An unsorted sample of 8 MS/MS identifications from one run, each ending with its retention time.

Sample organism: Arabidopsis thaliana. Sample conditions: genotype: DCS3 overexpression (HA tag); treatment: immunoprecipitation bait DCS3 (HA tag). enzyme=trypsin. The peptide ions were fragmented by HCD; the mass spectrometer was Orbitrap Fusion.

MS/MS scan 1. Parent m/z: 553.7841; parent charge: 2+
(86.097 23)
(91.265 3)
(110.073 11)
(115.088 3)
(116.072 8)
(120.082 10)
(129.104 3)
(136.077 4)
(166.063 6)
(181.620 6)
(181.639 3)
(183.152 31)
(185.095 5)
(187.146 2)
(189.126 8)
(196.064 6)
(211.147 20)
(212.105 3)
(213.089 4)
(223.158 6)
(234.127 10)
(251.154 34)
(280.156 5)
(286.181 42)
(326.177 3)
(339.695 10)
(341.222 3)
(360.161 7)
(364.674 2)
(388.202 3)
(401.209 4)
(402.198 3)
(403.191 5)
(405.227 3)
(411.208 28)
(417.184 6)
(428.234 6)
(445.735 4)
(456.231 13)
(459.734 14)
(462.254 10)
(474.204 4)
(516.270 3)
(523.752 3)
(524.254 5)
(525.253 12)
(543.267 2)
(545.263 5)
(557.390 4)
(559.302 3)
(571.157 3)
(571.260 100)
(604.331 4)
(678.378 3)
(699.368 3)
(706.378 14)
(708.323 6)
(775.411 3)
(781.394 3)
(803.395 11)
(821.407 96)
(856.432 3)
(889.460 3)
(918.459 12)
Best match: LHPGGPFDPLG
Estimated confidence: 0.99
Ions assigned:
- 86.097: imm L/I
- 110.073: imm H
- 120.082: imm F
- 183.152: internal PL-CO
- 185.095: internal DP-CO
- 189.126: y2
- 211.147: internal PL
- 212.105: internal PGG
- 213.089: internal DP
- 223.158: a2
- 251.154: b2
- 280.156: b6^2+
- 286.181: y3
- 326.177: internal DPL
- 360.161: internal PFD
- 401.209: y4
- 402.198: b8-H2O^2+
- 405.227: b4
- 411.208: b8^2+
- 417.184: internal GPFD
- 456.231: internal PGGPF
- 459.734: b9^2+
- 462.254: b5
- 516.270: b10^2+
- 559.302: b6
- 571.260: internal PGGPFD
- 678.378: a7
- 706.378: b7
- 803.395: b8-H2O
- 821.407: b8
- 856.432: y9
- 918.459: b9
Eluted at 76.8 min

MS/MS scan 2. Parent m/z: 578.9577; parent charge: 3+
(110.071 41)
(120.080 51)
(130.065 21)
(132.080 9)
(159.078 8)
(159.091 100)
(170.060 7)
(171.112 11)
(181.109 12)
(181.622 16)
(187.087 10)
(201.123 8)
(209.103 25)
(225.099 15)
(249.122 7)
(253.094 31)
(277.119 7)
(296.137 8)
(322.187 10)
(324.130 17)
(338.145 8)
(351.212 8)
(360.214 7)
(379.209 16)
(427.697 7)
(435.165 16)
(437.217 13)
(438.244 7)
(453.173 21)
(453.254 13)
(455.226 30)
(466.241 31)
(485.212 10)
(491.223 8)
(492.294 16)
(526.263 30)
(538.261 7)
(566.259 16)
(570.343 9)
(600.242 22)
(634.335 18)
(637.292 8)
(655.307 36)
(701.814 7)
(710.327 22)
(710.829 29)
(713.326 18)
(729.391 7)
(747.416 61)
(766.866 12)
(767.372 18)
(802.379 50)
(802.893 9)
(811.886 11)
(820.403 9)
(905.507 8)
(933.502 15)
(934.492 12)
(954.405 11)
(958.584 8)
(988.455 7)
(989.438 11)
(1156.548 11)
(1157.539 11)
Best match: IGIAHSPAWFEAHDLA
Estimated confidence: 0.99
Ions assigned:
- 110.071: imm H
- 120.080: imm F
- 159.091: imm W
- 171.112: b2
- 181.109: internal AH-CO
- 209.103: internal AH
- 225.099: internal HS
- 249.122: internal FE-CO
- 253.094: internal HD
- 277.119: internal FE
- 296.137: internal AHS
- 322.187: internal IAH
- 324.130: internal AHD
- 338.145: internal EAH
- 379.209: internal GIAH
- 437.217: y4-H2O
- 453.173: internal EAHD
- 455.226: y4
- 485.212: internal FEAH
- 492.294: b5
- 526.263: y5
- 637.292: y6-H2O
- 655.307: y6
- 747.416: b8
- 766.866: b14^2+
- 767.372: b14^2+ iso1
- 802.379: y7
- 905.507: a9
- 933.502: b9
- 988.455: y8
- 1156.548: y10
Eluted at 84.3 min

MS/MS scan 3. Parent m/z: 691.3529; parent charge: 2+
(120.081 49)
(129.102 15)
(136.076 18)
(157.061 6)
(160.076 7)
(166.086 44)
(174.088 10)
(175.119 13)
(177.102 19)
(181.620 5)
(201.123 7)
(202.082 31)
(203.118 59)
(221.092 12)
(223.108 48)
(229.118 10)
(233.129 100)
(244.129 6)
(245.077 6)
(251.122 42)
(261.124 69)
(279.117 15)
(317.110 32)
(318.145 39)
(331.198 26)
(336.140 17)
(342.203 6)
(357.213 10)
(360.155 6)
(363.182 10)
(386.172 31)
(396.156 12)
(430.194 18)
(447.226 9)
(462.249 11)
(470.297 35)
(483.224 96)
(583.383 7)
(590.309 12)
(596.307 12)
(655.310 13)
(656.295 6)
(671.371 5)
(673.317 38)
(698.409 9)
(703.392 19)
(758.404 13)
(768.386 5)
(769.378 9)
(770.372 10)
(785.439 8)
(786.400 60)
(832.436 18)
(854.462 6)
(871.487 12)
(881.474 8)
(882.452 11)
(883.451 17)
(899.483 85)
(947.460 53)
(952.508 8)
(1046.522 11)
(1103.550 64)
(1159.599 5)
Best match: NSDLKDILPYGF
Estimated confidence: 0.99
Ions assigned:
- 120.081: imm F
- 136.076: imm Y
- 166.086: y1
- 174.088: a2
- 201.123: internal DL-CO
- 202.082: b2
- 221.092: internal YG
- 223.108: y2
- 229.118: internal DL
- 233.129: internal PY-CO
- 244.129: internal KD
- 261.124: internal PY
- 317.110: b3
- 318.145: internal PYG
- 342.203: internal DIL
- 357.213: internal DLK
- 386.172: y3
- 430.194: b4
- 470.297: internal LKDI
- 483.224: y4
- 596.307: y5
- 655.310: b6-H2O
- 656.295: b6-NH3
- 673.317: b6
- 758.404: a7
- 768.386: b7-H2O
- 769.378: b7-NH3
- 786.400: b7
- 871.487: a8
- 881.474: b8-H2O
- 882.452: b8-NH3
- 899.483: b8
- 952.508: y8
- 1159.599: b10
Eluted at 104.2 min

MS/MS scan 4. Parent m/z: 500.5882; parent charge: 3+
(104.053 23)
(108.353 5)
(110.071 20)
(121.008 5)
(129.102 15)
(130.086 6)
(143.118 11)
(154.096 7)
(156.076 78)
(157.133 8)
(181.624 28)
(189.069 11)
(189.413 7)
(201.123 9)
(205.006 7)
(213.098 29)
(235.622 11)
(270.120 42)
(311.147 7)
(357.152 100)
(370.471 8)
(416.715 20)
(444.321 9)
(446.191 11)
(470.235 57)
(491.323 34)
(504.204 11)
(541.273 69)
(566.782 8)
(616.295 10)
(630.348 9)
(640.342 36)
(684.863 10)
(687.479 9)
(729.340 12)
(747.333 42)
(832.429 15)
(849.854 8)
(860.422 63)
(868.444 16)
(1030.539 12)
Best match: MGLSDKDIVALSGGH
Estimated confidence: 0.99
Ions assigned:
- 104.053: imm M
- 110.071: imm H
- 156.076: y1
- 189.069: b2
- 201.123: internal LS
- 213.098: y2
- 235.622: y5^2+
- 270.120: y3
- 357.152: y4
- 446.191: internal SDKD
- 470.235: y5
- 541.273: y6
- 640.342: y7
- 684.863: y14^2+
- 747.333: b7
- 832.429: a8
- 860.422: b8
- 868.444: y9
Eluted at 72.5 min

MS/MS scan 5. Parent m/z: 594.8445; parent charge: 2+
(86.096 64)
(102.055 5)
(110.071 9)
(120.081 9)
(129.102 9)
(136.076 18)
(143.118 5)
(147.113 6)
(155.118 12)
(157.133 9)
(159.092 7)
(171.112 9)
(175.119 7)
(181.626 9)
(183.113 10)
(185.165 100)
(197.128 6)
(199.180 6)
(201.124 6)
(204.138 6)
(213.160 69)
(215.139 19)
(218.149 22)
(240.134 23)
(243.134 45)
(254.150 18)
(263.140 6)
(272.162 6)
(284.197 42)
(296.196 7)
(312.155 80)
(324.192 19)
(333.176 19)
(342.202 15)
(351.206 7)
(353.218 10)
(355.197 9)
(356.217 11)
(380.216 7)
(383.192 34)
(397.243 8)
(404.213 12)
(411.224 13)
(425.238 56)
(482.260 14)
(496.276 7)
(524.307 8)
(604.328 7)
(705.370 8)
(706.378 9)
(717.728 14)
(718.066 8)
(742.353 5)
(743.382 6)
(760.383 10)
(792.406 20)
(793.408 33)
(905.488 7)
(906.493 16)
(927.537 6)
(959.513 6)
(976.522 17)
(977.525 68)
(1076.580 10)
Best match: IVALSTSLAN(deam)AK
Estimated confidence: 0.99
Ions assigned:
- 86.096: imm L/I
- 129.102: y1-H2O
- 147.113: y1
- 185.165: a2
- 201.124: y2-NH3
- 213.160: b2
- 218.149: y2
- 254.150: internal ALS-H2O
- 272.162: internal ALS
- 284.197: b3
- 333.176: y3
- 404.213: y4
- 604.328: y6
- 705.370: y7
- 792.406: y8
- 905.488: y9
- 959.513: y10-NH3
- 976.522: y10
Eluted at 60.2 min

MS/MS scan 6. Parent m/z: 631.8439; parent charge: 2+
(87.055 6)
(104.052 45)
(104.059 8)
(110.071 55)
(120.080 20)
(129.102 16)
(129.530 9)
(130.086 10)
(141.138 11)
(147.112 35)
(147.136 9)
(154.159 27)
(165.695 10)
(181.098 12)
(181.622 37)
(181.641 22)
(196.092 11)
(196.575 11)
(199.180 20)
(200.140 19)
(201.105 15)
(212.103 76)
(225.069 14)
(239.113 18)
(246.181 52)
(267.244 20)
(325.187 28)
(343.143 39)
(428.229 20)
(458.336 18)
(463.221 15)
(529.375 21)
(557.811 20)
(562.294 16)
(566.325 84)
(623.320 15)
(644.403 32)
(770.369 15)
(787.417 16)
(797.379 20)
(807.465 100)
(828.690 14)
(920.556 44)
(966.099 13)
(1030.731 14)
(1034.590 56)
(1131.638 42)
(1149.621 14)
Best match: MPNIYN(deam)ALVVK
Estimated confidence: 0.99
Ions assigned:
- 87.055: imm N
- 104.052: imm M
- 129.102: y1-H2O
- 130.086: y1-NH3
- 147.112: y1
- 201.105: a2
- 212.103: internal PN
- 246.181: y2
- 325.187: internal PNI
- 343.143: b3
- 458.336: y4
- 463.221: internal IYN(deam)A
- 529.375: y5
- 557.811: y10-NH3^2+
- 566.325: y10^2+
- 623.320: p-NH3^2+
- 644.403: y6
- 807.465: y7
- 920.556: y8
- 1034.590: y9
- 1131.638: y10
Eluted at 95.1 min

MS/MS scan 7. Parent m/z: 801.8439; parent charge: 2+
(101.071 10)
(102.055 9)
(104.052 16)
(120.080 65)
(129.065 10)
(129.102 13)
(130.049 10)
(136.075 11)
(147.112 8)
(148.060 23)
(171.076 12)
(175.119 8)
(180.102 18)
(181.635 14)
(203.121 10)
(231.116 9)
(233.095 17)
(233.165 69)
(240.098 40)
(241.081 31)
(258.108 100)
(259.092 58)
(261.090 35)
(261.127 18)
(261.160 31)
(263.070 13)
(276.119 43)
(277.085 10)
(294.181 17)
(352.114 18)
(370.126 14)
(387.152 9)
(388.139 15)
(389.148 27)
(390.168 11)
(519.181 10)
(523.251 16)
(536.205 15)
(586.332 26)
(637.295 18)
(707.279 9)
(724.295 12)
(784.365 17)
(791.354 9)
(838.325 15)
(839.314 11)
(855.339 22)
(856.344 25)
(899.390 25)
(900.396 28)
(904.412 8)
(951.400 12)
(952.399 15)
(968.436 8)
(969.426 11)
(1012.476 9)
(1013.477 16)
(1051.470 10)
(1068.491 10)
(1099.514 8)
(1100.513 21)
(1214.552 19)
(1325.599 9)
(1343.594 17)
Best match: LM(ox)EYGNMLVMEQE
Estimated confidence: 0.99
Ions assigned:
- 101.071: imm Q
- 102.055: imm E
- 104.052: imm M
- 130.049: y1-H2O
- 136.075: imm Y
- 148.060: y1
- 258.108: y2-H2O
- 259.092: y2-NH3
- 261.127: b2
- 276.119: y2
- 387.152: y3-H2O
- 388.139: y3-NH3
- 389.148: internal MEQ
- 390.168: b3
- 519.181: y4-NH3
- 536.205: y4
- 707.279: b6-NH3
- 724.295: b6
- 838.325: b7-NH3
- 855.339: b7
- 951.400: b8-NH3
- 968.436: b8
Eluted at 91.2 min

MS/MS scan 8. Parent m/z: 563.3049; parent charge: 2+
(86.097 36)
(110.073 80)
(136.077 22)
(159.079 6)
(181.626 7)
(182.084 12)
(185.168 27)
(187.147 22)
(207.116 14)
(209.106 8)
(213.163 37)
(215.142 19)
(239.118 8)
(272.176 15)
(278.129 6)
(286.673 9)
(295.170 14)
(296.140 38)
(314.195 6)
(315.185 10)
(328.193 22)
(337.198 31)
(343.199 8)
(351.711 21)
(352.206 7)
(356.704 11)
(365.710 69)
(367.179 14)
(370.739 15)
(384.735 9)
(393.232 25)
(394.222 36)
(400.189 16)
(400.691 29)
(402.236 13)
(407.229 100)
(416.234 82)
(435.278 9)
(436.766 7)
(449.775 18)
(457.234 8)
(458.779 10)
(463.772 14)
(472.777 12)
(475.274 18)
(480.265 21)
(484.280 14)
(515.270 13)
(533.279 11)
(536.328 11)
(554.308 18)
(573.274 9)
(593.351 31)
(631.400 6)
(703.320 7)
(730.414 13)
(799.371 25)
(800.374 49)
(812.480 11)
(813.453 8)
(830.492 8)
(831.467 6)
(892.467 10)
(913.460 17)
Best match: TGHALLHTLY
Estimated confidence: 0.99
Ions assigned:
- 86.097: imm L/I
- 110.073: imm H
- 136.077: imm Y
- 159.079: b2
- 182.084: y1
- 187.147: internal TL-CO
- 209.106: internal HA
- 215.142: internal TL
- 239.118: internal HT
- 278.129: b3-H2O
- 295.170: y2
- 296.140: b3
- 352.206: internal LHT
- 356.704: b7-H2O^2+
- 365.710: b7^2+
- 367.179: b4
- 407.229: b8-H2O^2+
- 416.234: b8^2+
- 435.278: internal HALL
- 463.772: b9-H2O^2+
- 472.777: b9^2+
- 475.274: y8-H2O^2+
- 480.265: b5
- 484.280: y8^2+
- 515.270: y4-H2O
- 533.279: y4
- 554.308: p-H2O^2+
- 593.351: b6
- 730.414: b7
- 812.480: y7-H2O
- 813.453: b8-H2O
- 830.492: y7
- 831.467: b8
Eluted at 48.3 min